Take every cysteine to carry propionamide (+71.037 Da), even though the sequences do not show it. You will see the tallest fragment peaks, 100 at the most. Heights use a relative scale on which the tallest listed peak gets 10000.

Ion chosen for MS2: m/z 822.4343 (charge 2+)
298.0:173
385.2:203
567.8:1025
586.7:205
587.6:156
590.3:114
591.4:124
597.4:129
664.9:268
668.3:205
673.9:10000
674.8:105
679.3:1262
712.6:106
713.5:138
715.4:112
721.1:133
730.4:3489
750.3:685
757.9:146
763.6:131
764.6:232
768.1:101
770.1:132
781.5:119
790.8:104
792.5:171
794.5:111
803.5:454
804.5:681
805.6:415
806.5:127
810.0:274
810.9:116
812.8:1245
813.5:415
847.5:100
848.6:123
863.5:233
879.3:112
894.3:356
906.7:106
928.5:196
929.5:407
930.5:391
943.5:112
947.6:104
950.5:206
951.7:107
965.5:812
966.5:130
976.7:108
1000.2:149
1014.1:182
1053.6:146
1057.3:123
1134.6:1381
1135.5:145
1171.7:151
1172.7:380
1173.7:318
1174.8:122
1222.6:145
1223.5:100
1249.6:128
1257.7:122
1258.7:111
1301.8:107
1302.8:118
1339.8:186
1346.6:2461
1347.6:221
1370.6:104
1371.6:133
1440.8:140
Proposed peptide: AILPDPSSLAPNYTGK
P(correct): 0.99
PTMs: none
Calculated mass: 1642.8566 Da
Backbone bonds with an ion: 7 of 15
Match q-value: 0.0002
Measured neutral mass: 1642.854 Da
Order not fixed by the main ion series: A1-I2, P4-D5, P6-S7, P11-K16
Ion assignments: 567.8 y11++ | 664.9 y13-H2O++ | 673.9 y13++ | 679.3 y6 | 730.4 y14++ | 750.3 y7 | 813.5 precursor-H2O++ | 863.5 y8 | 894.3 b9 | 950.5 y9 | 951.7 y9 13C | 965.5 b10 | 966.5 b10 13C | 1134.6 y11 | 1135.5 y11 13C | 1346.6 y13 | 1347.6 y13 13C

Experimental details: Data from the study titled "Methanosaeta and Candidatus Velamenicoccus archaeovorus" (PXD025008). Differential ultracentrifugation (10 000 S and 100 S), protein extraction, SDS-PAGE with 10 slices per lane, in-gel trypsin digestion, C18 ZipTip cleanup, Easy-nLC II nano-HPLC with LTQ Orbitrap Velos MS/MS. Recorded for this sample: run type: fraction series; organism: Methanosaeta and Candidatus Velamenicoccus archaeovorus (enrichment culture); material: cells; medium: methanogenic medium with limonene as carbon source; extract: 10 000 S pellet (10kS cells); fraction: gel slice 02. The digest was prepared with trypsin. Spectra were acquired by CID fragmentation; the instrument was LTQ Orbitrap Velos. MS2 resolution: low (0.5 m/z tolerance).